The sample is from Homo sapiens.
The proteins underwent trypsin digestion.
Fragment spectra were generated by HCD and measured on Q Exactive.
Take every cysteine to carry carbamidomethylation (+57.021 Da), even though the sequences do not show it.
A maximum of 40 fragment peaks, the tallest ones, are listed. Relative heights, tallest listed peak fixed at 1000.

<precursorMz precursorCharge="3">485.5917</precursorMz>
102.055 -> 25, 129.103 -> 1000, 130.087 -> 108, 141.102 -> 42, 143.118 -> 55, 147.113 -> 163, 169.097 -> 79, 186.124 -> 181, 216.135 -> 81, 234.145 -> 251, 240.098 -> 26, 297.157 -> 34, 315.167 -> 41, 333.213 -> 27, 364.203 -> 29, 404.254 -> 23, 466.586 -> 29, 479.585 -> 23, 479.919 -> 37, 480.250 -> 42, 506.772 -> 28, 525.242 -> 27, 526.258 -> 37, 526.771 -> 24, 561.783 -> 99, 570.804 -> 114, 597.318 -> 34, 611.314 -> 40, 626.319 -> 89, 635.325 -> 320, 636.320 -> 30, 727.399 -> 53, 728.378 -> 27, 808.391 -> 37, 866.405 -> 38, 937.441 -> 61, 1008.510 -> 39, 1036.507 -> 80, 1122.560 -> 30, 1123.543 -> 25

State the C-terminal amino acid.
K = lysine.

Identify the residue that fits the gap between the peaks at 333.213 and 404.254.
With a residue mass of 71.037, alanine (A) matches the gap of 71.041.

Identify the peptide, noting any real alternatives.
GKEQERPPEAVSK [secure]

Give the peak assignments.
129.103 (y1-H2O), 635.325 (y11^2), 234.145 (y2), 186.124 (b2), 147.113 (y1), 570.804 (y10^2), 130.087 (y1-NH3), 561.783 (b10^2), 626.319 (y11-H2O^2), 216.135 (y2-H2O), 169.097 (b2-NH3), 727.399 (y7), 480.250 (p-NH3^3 13C), 315.167 (b3), 611.314 (b11^2), 479.919 (p-NH3^3), 808.391 (b7-NH3), 526.258 (b9^2), 297.157 (b3-H2O), 1122.560 (b10), 466.586 (y12^3), 364.203 (y7^2), 506.772 (y9^2), 333.213 (y3), 102.055 (imm E), 404.254 (y4), 479.585 (p-H2O^3)